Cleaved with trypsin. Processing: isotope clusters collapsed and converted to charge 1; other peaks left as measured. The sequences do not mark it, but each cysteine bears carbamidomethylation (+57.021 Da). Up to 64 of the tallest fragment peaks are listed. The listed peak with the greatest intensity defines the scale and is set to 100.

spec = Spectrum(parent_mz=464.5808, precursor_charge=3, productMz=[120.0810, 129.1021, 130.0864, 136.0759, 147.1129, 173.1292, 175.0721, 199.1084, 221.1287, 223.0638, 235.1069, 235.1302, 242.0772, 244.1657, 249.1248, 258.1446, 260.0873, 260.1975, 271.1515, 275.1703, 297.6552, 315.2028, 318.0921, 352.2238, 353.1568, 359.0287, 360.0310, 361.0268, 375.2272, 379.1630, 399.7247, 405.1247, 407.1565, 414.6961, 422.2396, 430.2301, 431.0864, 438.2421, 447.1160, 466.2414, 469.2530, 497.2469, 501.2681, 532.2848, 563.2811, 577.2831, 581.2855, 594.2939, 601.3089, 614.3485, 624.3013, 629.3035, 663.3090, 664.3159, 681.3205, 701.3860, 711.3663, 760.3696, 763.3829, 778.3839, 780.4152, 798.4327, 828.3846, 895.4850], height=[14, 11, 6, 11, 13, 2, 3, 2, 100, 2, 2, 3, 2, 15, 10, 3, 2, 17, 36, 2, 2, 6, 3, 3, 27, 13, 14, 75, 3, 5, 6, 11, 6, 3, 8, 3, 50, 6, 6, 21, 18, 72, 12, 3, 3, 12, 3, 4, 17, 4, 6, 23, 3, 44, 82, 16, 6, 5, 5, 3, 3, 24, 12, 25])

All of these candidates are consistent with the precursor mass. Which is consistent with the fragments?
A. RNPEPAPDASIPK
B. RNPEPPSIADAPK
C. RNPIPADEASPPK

Pick B, RNPEPPSIADAPK. Ion types: b and y; matched: 10 for A, 16 for B and 3 for C.

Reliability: 99%
Peaks accounted for: y1 at 147.1129 | y2 at 244.1657 | y3 at 315.2028 | y4 at 430.2301 | y5 at 501.2681 | y6 at 614.3485 | y7 at 701.3860 | y8 at 798.4327 | y8++ at 399.7247 | y9 at 895.4850 | b2 at 271.1515 | b4 at 497.2469 | b4++ at 249.1248 | b5 at 594.2939 | b5++ at 297.6552 | b7 at 778.3839 | y1-H2O at 129.1021 | y1-NH3 at 130.0864 | y8-H2O at 780.4152 | b5-NH3 at 577.2831 | b7-H2O at 760.3696 | a4 at 469.2530